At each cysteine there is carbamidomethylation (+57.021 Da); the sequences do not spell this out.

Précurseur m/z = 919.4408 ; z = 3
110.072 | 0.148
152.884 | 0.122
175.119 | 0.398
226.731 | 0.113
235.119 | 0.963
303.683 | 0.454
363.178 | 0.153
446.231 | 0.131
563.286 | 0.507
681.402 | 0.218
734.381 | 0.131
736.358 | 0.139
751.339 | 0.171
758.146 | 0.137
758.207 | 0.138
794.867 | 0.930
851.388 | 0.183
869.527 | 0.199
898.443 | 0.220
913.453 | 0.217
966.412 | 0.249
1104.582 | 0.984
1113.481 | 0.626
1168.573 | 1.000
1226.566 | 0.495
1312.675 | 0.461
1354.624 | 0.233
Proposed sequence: RIPVSQPGM(ox)ADPHQLFDDTSSAQSR
Estimated confidence: highly likely, 90%
Alternatives: none
PTMs: oxidation on M9
Molecular formula: C115H182N36O41S
Calculated mass: 2755.2984 Da
Bonds covered: 9 of 24
Protein's organism: Homo sapiens
Observed mass: 2755.301 Da
Fragment matches: 110.07 imm H, 175.12 y1, 235.12 internal PH, 363.18 internal PHQ, 681.40 b6, 736.36 y7, 794.87 y14^2, 851.39 y8, 966.41 y9, 1104.58 b11-CH4SO, 1113.48 y10, 1168.57 b11, 1226.57 y11, 1354.62 y12

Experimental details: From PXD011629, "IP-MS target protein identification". Sample conditions: material: SDS-PAGE gel band of immunoprecipitate; treatment: immunoprecipitation with monoclonal antibody; extract: antibody pull-down, in-gel digest. Cleavage enzyme: trypsin. Fragmentation was carried out by HCD.